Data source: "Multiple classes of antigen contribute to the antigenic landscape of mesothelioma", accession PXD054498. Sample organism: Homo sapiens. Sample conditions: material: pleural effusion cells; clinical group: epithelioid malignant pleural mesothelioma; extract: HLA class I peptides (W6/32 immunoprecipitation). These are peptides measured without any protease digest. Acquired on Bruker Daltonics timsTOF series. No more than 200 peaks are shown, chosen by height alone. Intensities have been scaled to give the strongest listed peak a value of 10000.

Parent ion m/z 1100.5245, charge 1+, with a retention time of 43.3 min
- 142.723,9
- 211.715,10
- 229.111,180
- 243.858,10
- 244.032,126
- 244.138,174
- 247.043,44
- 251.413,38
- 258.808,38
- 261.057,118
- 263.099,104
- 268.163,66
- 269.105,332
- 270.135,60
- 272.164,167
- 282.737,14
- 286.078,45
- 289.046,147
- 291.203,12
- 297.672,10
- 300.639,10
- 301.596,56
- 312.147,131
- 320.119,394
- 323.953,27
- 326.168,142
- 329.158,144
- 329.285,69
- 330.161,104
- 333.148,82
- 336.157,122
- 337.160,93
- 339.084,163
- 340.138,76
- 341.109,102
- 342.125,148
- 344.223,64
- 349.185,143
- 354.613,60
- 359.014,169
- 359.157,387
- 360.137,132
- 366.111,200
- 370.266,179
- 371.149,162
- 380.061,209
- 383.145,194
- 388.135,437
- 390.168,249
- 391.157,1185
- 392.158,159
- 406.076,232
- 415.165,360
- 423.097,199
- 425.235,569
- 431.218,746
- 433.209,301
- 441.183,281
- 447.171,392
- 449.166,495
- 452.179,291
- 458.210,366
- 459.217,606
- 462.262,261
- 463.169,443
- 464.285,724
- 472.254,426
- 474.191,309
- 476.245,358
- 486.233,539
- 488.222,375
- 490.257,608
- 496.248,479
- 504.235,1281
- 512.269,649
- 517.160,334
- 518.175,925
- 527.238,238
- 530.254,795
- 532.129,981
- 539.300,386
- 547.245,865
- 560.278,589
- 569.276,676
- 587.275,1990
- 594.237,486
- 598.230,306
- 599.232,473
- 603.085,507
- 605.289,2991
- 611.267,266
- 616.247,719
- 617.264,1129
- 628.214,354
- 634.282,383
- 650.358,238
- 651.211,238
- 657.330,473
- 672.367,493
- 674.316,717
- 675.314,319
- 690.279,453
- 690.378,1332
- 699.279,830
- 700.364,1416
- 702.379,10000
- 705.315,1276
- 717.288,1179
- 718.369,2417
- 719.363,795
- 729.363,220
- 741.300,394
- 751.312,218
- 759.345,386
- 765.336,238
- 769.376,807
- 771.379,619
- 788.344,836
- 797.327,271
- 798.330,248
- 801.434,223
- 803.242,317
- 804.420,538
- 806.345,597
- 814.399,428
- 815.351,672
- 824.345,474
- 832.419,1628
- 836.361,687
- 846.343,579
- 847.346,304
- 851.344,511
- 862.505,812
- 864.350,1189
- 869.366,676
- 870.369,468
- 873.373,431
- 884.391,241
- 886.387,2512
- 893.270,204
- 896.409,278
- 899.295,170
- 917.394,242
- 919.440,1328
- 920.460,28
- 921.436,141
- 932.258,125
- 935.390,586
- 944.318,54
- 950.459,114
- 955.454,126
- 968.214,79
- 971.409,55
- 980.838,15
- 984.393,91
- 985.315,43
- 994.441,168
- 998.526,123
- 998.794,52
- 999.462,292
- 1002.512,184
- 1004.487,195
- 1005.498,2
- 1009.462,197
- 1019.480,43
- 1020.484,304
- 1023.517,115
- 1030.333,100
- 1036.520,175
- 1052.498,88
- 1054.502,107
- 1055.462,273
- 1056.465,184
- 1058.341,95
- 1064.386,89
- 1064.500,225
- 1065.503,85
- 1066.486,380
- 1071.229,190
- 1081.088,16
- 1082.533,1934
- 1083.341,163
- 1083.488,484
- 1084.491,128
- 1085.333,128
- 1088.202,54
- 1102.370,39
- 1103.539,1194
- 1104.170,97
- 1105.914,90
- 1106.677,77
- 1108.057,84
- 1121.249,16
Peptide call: TIAGFDLNSY, firm, 99%
PTMs: none; Molecular formula: C50H73N11O17; Theoretical neutral mass: 1099.5186 Da; Error: -1.2 ppm; Matched intensity: 33%; Bonds covered: 8 of 9; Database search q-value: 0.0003; Source protein: Protein-tyrosine sulfotransferase 1 (TPST1, O60507)
What each peak is: 269.105 = y2 | 320.119 = internal-GFD | 383.145 = y3 | 391.157 = internal-AGFD | 392.158 = internal-AGFD iso1 | 433.209 = internal-GFDL | 462.262 = a5 | 472.254 = b5-H2O | 490.257 = b5 | 496.248 = y4 | 587.275 = b6-H2O | 594.237 = y5-NH3 | 605.289 = b6 | 611.267 = y5 | 690.378 = a7 | 700.364 = b7-H2O | 718.369 = b7 | 719.363 = b7 iso1 | 741.300 = y6-NH3 | 797.327 = y7-H2O | 798.330 = y7-H2O iso1 | 804.420 = a8 | 814.399 = b8-H2O | 815.351 = y7 | 832.419 = b8 | 869.366 = y8-NH3 | 870.369 = y8-NH3 iso1 | 886.387 = y8 | 919.440 = b9 | 999.462 = y9 | 1082.533 = parent-H2O | 1083.488 = parent-NH3 | 1084.491 = parent-NH3 iso1